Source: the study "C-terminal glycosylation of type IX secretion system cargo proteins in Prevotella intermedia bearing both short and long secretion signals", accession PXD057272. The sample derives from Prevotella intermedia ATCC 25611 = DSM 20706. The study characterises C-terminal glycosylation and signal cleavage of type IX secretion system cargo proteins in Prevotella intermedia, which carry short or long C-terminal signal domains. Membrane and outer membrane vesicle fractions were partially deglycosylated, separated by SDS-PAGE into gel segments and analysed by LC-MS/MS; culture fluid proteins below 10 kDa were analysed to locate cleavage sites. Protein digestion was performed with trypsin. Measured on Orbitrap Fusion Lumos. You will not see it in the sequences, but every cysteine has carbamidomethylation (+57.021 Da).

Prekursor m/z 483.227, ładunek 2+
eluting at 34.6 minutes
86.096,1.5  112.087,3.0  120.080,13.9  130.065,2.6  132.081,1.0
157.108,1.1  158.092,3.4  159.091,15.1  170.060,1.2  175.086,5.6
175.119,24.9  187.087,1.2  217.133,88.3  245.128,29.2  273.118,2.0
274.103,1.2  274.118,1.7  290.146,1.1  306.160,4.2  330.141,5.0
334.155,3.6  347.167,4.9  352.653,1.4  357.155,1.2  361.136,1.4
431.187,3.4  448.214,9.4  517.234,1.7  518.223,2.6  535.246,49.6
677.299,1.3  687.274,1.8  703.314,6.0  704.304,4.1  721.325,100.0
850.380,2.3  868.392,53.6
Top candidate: PFWSTGDR 0.99
Chemical formula: C44H60N12O13
Theoretical neutral mass: 964.4403 Da
Intensity explained: 96%
Cleavages seen: 7 of 7
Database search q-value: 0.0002
Precursor neutral mass: 964.439 Da
Specificity: one end was not made by the enzyme
Annotation: R-17 immonium = 112.09, F immonium = 120.08, y1-18 = 157.11, y1-17 = 158.09, W immonium = 159.09, y1 = 175.12, a2 = 217.13, b2 = 245.13, y2-17 = 273.12, internal TGD = 274.10, internal WS = 274.12, y2 = 290.15, internal FW-28 = 306.16, y3-17 = 330.14, internal FW = 334.16, y3 = 347.17, y6-17^2 = 352.65, internal STGD = 361.14, y4-17 = 431.19, y4 = 448.21, y5-18 = 517.23, y5-17 = 518.22, y5 = 535.25, y6-18 = 703.31, y6-17 = 704.30, y6 = 721.33, y7-18 = 850.38, y7 = 868.39